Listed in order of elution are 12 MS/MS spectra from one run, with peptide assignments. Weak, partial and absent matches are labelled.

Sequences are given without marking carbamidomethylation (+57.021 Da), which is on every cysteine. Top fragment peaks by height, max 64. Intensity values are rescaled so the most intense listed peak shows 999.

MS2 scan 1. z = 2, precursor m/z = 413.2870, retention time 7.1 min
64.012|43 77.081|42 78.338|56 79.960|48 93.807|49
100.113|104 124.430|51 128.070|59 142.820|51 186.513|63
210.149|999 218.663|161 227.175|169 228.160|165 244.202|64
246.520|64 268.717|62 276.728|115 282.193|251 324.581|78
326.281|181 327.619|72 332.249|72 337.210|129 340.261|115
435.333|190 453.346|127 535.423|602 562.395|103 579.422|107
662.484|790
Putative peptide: no peptide assigned

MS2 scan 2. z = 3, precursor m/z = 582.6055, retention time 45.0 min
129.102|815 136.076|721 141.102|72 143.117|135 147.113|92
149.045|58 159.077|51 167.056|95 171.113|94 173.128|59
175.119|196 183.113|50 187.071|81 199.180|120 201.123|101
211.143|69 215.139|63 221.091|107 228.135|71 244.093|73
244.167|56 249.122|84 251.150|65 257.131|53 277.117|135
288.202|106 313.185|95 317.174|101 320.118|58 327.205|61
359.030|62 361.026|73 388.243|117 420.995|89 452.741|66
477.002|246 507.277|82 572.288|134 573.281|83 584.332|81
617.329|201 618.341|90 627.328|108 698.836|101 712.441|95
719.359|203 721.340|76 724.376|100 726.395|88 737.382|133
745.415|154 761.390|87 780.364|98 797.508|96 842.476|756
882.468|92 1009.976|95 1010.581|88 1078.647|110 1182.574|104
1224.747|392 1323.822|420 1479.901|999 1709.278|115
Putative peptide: YGEFEYDPKEELAR
Assignment confidence: 90%
Elemental formula: C79H112N18O27
Calculated monoisotopic mass: 1744.7944 Da
Mass error: +0.1 ppm
Intensity explained: 23%
Cleavages seen: 6 of 13
Annotation:
  175.119 y1
  617.329 y5
  745.415 y6
  842.476 y7
  698.836 y11++
  221.091 b2
  136.076 imm Y

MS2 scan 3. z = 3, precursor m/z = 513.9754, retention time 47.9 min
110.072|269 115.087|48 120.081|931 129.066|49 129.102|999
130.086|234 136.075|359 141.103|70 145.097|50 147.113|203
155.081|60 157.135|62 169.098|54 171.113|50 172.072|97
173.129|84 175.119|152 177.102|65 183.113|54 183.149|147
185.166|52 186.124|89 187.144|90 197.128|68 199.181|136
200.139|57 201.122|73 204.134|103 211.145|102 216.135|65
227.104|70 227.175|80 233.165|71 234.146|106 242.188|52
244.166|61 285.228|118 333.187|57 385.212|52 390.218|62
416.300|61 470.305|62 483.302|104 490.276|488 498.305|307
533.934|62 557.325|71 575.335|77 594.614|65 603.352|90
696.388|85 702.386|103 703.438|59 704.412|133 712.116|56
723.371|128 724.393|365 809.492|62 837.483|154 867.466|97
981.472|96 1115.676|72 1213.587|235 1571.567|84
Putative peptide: DRIIPELKEVISK
Assignment confidence: 98%
Elemental formula: C69H122N18O21
Calculated monoisotopic mass: 1538.9032 Da
Mass error: +0.8 ppm
Intensity explained: 32%
Cleavages seen: 7 of 12
Annotation:
  147.113 y1
  234.146 y2
  575.335 y5
  703.438 y6
  385.212 b3
  498.305 b4
  724.393 b6
  837.483 b7
  129.102 y1-H2O
  130.086 y1-NH3
  216.135 y2-H2O
  557.325 y5-H2O
  470.305 a4
  809.492 a7

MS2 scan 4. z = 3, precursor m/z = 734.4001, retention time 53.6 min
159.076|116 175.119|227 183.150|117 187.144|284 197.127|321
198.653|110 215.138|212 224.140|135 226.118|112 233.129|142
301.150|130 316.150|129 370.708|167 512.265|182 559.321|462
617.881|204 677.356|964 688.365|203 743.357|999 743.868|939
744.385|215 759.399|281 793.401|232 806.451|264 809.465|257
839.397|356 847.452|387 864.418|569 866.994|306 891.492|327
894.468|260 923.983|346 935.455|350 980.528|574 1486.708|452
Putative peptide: QLIDDGRIVTAQTISGTGSLR
Assignment confidence: 90%
Elemental formula: C92H161N29O33
Calculated monoisotopic mass: 2200.1812 Da
Mass error: -1.2 ppm
Intensity explained: 26%
Cleavages seen: 5 of 20
Annotation:
  175.119 y1
  677.356 y7
  891.492 y9
  923.983 y18++
  980.528 y19++
  224.140 b2-H2O
  894.468 b8-NH3
  301.150 int(TAQ)

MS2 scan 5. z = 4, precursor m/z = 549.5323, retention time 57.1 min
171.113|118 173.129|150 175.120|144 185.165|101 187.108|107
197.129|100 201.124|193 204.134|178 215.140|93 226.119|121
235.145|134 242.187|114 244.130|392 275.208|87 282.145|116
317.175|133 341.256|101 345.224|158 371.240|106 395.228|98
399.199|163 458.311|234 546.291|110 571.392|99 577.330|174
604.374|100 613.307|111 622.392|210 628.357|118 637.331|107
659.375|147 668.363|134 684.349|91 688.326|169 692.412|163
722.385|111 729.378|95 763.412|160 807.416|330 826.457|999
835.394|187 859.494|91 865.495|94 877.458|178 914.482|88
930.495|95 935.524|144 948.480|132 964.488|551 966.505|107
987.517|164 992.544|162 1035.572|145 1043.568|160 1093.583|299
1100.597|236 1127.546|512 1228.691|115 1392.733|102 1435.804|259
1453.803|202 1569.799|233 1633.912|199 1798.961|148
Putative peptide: unassigned

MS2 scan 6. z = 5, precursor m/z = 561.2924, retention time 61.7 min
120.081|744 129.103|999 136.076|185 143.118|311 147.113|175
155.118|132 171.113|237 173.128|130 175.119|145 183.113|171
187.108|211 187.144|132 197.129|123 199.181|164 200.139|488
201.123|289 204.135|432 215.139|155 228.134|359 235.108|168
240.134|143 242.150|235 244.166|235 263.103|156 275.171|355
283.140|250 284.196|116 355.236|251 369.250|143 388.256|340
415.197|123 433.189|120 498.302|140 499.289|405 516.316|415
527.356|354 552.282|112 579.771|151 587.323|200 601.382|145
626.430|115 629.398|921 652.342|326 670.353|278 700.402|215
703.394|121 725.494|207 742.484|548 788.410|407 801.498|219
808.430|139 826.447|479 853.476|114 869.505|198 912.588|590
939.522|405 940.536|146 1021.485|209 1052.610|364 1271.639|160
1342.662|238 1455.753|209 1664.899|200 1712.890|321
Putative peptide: GILGEEASGSEQSAGAAIVNNLQTMVKK
Assignment confidence: 55%
Competing matches: something unlisted - 45%
Annotation:
  147.113 y1
  171.113 b2
  284.196 b3
  670.353 b7
  129.103 y1-H2O
  652.342 b7-H2O
  143.118 a2

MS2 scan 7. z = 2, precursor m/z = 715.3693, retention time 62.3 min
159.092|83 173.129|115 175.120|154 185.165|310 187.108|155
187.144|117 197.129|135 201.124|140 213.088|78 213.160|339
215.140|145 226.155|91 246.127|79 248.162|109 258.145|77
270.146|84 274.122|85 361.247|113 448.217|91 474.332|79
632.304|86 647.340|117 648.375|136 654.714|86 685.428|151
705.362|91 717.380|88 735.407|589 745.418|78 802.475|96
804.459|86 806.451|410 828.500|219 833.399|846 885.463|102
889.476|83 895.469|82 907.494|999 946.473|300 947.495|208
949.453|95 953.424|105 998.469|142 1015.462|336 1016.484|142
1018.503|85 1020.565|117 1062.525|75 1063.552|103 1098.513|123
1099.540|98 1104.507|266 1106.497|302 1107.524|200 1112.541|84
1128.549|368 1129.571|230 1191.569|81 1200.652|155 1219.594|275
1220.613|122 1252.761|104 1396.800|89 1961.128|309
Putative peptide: no peptide assigned

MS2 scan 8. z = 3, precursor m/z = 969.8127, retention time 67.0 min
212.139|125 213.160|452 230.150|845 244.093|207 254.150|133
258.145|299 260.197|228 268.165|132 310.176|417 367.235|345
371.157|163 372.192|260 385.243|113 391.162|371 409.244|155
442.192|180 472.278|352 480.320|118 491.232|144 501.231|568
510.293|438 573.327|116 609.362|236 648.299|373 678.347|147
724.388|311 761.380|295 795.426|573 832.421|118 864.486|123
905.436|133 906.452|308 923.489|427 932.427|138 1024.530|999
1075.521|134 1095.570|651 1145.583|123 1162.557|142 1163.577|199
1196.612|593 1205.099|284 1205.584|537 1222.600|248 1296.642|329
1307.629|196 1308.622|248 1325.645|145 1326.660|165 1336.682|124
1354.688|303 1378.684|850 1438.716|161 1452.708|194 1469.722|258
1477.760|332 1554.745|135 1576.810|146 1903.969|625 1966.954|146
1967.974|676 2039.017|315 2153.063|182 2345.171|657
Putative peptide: unassigned
Some peaks fit a peptide that may have been co-isolated: VIITAPSADAPM(ox)FVVGVNEDKYTPDLK [z=3] - b2 213.160, y2 260.197, y4 472.278, y5 573.327, y7 864.486, y10 1222.600, y12 1378.684, y13 1477.760, y17 1967.974, y18 2039.017

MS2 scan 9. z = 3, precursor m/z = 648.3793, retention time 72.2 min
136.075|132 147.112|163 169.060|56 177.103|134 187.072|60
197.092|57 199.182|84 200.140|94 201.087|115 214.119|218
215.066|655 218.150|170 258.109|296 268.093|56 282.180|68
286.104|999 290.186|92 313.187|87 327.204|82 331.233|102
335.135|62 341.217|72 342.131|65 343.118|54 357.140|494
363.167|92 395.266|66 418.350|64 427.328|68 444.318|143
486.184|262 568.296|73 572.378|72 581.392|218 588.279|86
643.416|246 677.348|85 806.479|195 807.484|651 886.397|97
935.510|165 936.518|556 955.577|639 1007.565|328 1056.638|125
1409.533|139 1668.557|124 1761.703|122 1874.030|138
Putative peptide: not identified

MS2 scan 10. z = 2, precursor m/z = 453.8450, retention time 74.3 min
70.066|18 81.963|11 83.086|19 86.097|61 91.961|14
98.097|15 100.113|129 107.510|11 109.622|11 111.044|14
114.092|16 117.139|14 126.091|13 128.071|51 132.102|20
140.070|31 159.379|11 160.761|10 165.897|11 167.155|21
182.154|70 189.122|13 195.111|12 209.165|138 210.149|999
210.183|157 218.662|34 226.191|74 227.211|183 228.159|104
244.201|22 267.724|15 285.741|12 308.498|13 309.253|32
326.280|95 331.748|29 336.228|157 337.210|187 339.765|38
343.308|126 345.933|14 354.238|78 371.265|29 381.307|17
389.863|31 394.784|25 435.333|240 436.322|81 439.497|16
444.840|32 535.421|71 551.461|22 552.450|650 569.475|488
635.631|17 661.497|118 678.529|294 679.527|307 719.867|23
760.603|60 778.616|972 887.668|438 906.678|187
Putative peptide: none found

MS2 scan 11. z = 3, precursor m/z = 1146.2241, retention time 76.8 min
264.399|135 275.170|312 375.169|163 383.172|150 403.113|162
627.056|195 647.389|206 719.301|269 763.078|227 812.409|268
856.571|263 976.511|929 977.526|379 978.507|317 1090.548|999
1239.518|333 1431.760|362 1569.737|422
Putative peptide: SQSSTNNPNNQTIGTFVQSDLINPNYIDVGAK
Assignment confidence: 60%
Competing matches: something unlisted - 40%
Annotation:
  275.170 y3
  976.511 y9
  1090.548 y10
  1431.760 y13
  719.301 b7
  375.169 int(PNY)

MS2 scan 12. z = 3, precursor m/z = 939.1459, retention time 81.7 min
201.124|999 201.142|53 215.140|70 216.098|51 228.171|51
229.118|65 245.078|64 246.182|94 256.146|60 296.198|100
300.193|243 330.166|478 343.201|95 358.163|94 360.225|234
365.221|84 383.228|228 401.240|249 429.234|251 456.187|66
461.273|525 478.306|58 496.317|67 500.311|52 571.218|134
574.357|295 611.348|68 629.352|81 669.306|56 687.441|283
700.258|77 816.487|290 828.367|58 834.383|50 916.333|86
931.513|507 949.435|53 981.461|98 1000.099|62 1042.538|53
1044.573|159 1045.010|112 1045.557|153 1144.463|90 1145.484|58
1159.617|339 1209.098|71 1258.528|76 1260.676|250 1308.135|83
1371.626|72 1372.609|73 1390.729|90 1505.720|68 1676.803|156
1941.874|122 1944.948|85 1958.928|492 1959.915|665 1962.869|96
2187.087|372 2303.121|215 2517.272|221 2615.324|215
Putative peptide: none found

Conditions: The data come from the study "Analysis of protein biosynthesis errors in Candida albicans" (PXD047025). Organism of origin: Candida albicans. Sample details: strain: T0; genotype: wild type; material: cells; medium: YPD; time: exponential phase (OD 1.0-1.5). Proteins were proteolysed with trypsin. Spectra from Q Exactive.